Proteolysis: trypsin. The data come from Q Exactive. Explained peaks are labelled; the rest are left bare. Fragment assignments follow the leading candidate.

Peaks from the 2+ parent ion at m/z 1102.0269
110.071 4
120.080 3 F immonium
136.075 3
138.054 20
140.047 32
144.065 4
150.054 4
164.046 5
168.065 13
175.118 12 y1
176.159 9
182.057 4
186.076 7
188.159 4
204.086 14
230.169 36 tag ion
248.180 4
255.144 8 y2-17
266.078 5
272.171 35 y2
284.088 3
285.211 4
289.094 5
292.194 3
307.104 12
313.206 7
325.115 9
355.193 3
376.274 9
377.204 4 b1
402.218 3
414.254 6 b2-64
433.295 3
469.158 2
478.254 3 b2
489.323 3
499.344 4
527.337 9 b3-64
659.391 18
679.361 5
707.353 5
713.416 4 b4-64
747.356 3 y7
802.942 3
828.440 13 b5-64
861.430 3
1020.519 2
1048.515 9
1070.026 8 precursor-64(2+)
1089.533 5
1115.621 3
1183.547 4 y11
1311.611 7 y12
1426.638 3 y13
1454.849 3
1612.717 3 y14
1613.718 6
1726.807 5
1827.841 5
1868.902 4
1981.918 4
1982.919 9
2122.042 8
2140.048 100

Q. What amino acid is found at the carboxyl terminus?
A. Arginine (R)

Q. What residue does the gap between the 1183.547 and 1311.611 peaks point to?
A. The two peaks differ by 128.064; this matches glutamine (Q), residue mass 128.059.

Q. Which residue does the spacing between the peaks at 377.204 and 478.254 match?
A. That is a gap of 101.050, so it matches threonine (T) (residue mass 101.048).

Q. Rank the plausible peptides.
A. {"[TMT6plex]-M[Oxidation]TLWDQSFTTSTGTEPR": "99%"}

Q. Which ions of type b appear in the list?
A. b1 and b2.

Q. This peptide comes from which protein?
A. FERM, RhoGEF and pleckstrin domain-containing protein 2 (NEMVEDRAFT_v1g216385, A7SRN5), residues 763 to 779.

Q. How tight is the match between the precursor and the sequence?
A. The error is -3.3 ppm relative to the theoretical m/z of 1102.0306.